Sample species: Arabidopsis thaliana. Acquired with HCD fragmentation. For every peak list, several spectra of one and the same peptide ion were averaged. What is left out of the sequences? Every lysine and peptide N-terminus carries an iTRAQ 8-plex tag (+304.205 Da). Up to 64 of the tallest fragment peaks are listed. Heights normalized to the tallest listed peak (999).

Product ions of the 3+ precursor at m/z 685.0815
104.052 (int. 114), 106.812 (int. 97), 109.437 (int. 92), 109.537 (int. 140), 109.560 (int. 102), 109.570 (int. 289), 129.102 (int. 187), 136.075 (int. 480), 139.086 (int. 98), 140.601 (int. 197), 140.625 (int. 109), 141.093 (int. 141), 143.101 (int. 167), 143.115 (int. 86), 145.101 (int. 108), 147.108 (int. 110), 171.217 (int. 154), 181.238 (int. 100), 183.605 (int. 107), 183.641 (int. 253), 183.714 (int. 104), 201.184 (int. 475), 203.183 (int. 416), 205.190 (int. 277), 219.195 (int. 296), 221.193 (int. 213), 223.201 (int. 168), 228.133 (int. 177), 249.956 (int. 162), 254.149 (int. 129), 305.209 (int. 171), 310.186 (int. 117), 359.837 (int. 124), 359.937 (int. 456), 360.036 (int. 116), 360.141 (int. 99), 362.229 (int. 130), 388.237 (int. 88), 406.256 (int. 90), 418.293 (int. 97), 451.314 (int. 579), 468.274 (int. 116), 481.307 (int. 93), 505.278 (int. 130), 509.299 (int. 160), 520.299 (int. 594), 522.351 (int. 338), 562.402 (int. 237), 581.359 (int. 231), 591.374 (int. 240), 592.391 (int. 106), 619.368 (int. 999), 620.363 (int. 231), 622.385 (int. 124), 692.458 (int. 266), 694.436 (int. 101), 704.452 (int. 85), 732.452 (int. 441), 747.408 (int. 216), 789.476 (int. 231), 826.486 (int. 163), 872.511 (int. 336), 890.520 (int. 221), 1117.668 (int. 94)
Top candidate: TNVIGTLNMLGLAK
Probability correct: 99%
Theoretical neutral mass: 2052.2227 Da; Share of listed intensity explained: 37%; Bonds covered: 9 of 13
Fragment matches: M immonium 104.05; whole tag 305.21; b1 406.26; y1 451.31; b2 520.30; y2 522.35; a3 591.37; b3 619.37; b3 isotope 620.36; y4 692.46; a4 704.45; b4 732.45; b5 789.48; b6-H2O 872.51; b6 890.52